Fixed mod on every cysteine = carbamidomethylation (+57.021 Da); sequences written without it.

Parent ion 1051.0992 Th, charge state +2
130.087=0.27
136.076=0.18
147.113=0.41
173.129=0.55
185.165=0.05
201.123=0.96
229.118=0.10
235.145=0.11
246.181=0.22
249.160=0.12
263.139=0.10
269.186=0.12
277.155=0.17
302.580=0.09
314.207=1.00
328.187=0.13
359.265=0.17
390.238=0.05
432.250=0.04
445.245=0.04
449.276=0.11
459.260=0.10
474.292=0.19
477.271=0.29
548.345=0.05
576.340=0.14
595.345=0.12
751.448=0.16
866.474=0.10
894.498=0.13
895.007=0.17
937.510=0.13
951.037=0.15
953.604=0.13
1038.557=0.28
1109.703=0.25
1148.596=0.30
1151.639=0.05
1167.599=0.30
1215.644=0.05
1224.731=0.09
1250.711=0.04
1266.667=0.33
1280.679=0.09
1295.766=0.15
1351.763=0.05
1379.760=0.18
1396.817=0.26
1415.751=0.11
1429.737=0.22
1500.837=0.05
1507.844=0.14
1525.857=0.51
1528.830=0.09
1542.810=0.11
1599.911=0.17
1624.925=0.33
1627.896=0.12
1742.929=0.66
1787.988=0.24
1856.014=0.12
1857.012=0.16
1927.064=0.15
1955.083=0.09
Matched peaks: 130.087 [y1-NH3] | 136.076 [Imm-Y] | 147.113 [y1] | 173.129 [a2] | 201.123 [b2] | 229.118 [int. VE] | 235.145 [int. YV-CO] | 246.181 [y2] | 249.160 [int. LY-CO] | 263.139 [int. YV] | 277.155 [int. LY] | 314.207 [b3] | 328.187 [int. LVD] | 359.265 [y3] | 390.238 [int. LLY] | 449.276 [a4] | 459.260 [b4-H2O] | 474.292 [y4] | 477.271 [b4] | 548.345 [a5] | 576.340 [b5] | 595.345 [int. PGLLVD] | 894.498 [y16(2+)] | 895.007 [y16(2+)+i] | 951.037 [y17(2+)] | 953.604 [y9] | 1109.703 [y10] | 1148.596 [b10] | 1224.731 [y11] | 1295.766 [y12] | 1396.817 [y13] | 1415.751 [b13] | 1500.837 [a14] | 1507.844 [y14-H2O] | 1525.857 [y14] | 1528.830 [b14] | 1599.911 [a15] | 1624.925 [y15] | 1627.896 [b15] | 1742.929 [b16] | 1787.988 [y16] | 1856.014 [b17] | 1857.012 [b17+i] | 1955.083 [b18]
Sequences that fit:
  SLLYVETADRPGLLVDLVK | 0.99
Mods: none; Error: +0.4 ppm; Observed mass: 2100.184 Da; Order taken from the database: S1-L2, P11-L13

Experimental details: The sample analysed here came from Cajanus cajan. Experimental condition: material: leaf. The proteins had been digested by trypsin. Tandem mass spectra were obtained on Q Exactive HF.